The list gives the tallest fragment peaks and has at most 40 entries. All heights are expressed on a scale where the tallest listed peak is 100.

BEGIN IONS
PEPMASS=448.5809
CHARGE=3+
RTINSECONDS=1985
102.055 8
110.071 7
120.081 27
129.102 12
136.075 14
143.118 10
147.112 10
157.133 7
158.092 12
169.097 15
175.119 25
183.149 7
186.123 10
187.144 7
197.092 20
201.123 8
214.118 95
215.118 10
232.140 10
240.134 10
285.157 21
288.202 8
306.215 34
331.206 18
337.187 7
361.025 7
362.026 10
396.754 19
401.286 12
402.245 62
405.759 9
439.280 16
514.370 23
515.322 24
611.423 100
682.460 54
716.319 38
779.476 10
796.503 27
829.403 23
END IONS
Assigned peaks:
175.119  y1 +R
232.140  y2 +G
331.206  y3 +V
402.245  y4 +A
716.319  b6
829.403  b7 +L
158.092  y1-17
102.055  immonium E
Peptide: DRDVTELIAVGR (confidence 0.99)
Modified residues: none
Error: +0.3 ppm
Intensity explained: 23%
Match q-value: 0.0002
Neutral mass: 1342.721 Da
Probable second peptide in the scan: VNAPLLLR [z=2] - b2 214.118, b3 285.157, y2 288.202, y3 401.286, y4 514.370, y5 611.423, y6 682.460, y7 796.503

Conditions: Sample origin: Arabidopsis thaliana. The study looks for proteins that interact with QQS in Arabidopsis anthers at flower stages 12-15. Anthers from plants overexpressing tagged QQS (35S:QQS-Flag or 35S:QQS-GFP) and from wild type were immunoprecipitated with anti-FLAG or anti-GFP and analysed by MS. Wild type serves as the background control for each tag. Anthers at flower stages 12-15 were collected; proteins were immunoprecipitated via the FLAG or GFP tag and analysed by LC-MS/MS on an LTQ instrument. Sample details: material: anthers; time: flower stage 12-15; genotype: QQS overexpression (35S:QQS-GFP); extract: anti-GFP immunoprecipitation. Enzymatic digestion was performed using trypsin. Instrument used: LTQ. Fragmentation used: HCD.